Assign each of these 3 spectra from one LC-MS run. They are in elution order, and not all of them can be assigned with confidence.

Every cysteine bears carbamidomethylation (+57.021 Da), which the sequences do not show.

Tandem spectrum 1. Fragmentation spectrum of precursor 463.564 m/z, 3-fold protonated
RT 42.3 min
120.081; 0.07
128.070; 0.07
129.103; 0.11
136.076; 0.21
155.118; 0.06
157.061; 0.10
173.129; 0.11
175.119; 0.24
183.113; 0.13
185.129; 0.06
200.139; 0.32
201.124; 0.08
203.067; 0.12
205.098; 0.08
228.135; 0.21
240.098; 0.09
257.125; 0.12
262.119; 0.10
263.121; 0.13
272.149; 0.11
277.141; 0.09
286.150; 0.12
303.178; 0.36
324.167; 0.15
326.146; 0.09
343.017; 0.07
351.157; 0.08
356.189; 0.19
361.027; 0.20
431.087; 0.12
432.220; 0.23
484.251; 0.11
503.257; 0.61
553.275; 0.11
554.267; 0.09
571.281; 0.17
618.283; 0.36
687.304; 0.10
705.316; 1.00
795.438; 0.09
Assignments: y6 705.316, y4 503.257, y5 618.283, y2 303.178, a2 200.139, y1 175.119, y3 432.220, b2 228.135, b3 356.189, b5 571.281, internal SI-H2O 183.113, internal QQ 257.125, y2-NH3 286.150, internal SD 203.067, b4 484.251, internal SI-CO 173.129, b5-H2O 553.275, y6-H2O 687.304, internal SI 201.124
Likeliest peptide: NLQQSISDAEQR (confidence 0.99)
Formula: C55H93N19O23
Calculated mass: 1387.6692 Da
Intensity explained: 68%
Backbone bonds with an ion: 10 of 11
Residues the ladder does not order: N1-L2

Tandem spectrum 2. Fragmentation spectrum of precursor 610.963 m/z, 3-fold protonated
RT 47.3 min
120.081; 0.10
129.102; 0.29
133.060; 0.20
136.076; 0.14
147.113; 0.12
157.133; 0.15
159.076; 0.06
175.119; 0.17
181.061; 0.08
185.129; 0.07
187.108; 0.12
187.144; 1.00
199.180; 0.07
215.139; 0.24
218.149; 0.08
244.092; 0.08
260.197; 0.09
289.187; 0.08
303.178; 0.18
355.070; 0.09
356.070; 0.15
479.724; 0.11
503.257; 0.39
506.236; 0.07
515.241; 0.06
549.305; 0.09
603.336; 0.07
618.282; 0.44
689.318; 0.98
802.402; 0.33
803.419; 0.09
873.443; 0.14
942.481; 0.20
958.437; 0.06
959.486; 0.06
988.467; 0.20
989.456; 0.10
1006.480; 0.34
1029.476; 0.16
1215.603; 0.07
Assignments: y6 689.318, y5 618.282, y4 503.257, y7 802.402, y9 988.467, y2 303.178, y1 175.119, b9 1029.476, internal AI-CO 157.133, y8 873.443, b8++ 479.724, b2-H2O++ 120.081, internal QN[Deamidated] 244.092, b9-H2O++ 506.236, internal AI 185.129, b9++ 515.241, b8 958.437
Likeliest peptide: KQCANLQN[Deamidated]AIADAEQR (confidence 0.90)
Formula: C73H123N25O28S
Calculated mass: 1829.8690 Da
Intensity explained: 49%
Backbone bonds with an ion: 8 of 15
Residues the ladder does not order: K1-Q7, A13-E14

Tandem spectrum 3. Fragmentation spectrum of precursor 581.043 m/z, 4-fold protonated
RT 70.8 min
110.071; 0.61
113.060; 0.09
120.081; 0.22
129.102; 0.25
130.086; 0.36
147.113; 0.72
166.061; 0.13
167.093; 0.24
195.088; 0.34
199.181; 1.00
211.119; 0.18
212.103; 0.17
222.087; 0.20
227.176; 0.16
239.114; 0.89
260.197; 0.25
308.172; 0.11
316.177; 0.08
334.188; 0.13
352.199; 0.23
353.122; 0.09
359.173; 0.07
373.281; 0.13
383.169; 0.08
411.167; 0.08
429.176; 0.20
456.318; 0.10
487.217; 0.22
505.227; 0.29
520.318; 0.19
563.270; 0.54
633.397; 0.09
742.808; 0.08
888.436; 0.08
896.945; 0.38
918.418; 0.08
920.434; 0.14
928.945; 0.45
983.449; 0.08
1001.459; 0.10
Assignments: a2 199.181, internal TH 239.114, y1 147.113, imm. H 110.071, y16++ 928.945, y16-CH4SO++ 896.945, y1-NH3 130.086, y2 260.197, y1-H2O 129.102, internal ITH 352.199, imm. F 120.081, y4 520.318, internal TH-CO 211.119, internal PN 212.103, b2 227.176, y16-NH3++ 920.434, internal ITH-H2O 334.188, y3 373.281, y4-CH4SO 456.318, y5 633.397, internal PNF 359.173
Likeliest peptide: IITHPNFNGNTLDNDIM[Oxidation]LIK + a sodium ion in place of a proton (+21.982 Da) (site open) (confidence 0.40)

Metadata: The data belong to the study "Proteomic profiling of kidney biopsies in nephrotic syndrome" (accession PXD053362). Sample: Homo sapiens. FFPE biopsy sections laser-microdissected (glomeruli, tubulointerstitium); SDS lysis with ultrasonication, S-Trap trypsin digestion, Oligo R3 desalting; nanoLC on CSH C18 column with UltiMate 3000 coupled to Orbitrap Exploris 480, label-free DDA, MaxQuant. Conditions of this sample: material: laser-microdissected kidney biopsy tissue (FFPE); clinical group: idiopathic nephrotic syndrome. The digesting enzyme was trypsin. The mass spectrometer used was Orbitrap Exploris 480, with HCD as the fragmentation method.